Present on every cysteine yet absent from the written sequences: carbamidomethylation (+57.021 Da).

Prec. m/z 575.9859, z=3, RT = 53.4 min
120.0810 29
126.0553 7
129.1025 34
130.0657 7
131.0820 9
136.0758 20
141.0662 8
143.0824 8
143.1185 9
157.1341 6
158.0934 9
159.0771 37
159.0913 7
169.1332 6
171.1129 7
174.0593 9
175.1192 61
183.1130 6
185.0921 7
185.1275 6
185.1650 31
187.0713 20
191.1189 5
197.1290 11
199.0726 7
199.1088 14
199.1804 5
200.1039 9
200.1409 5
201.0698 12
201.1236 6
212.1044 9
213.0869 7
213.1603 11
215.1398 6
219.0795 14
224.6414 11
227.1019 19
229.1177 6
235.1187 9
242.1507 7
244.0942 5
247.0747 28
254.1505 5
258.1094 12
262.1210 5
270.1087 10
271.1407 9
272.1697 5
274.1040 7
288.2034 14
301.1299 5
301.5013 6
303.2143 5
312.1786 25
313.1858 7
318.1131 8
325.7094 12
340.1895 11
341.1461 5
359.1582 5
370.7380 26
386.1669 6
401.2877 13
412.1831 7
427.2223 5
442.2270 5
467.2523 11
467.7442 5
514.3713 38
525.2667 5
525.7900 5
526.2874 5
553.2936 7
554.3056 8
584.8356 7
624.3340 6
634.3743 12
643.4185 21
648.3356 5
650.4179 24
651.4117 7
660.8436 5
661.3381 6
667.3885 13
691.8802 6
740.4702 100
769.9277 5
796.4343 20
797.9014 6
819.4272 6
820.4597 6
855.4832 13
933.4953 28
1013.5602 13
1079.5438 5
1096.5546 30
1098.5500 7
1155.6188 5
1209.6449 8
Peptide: VLGTEAAASADPELLLR
Assignment confidence: near certain, 99%
Error: +2.9 ppm; Backbone bonds with an ion: 8 of 16; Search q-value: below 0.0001; Protein: Pyruvate dehydrogenase (Acetyl-transferring) E1 component subunit alpha (pdhA, A0ABY6IHU1); Protein's organism: Streptomyces peucetius; Precursor neutral mass: 1724.936 Da; Order not shown by the fragments: V1-L2, G3-A8, S9-D11
Fragment ions: 175.1192 y1, 288.2034 y2, 401.2877 y3, 514.3713 y4, 643.4185 y5, 740.4702 y6, 370.7380 y6²⁺, 1013.5602 y9, 213.1603 b2, 158.0934 y1-NH3, 1209.6449 y12-NH3, 553.2936 b6-H2O, 624.3340 b7-H2O, 185.1650 a2, 274.1040 internal SAD, 340.1895 internal PEL, 359.1582 internal GTEA

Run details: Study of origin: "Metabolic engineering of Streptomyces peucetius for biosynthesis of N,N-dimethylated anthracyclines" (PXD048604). The sample was sourced from Streptomyces peucetius subsp. caesius. The digest was prepared with trypsin. The fragmentation method was HCD, and the measurements were made on Q Exactive HF.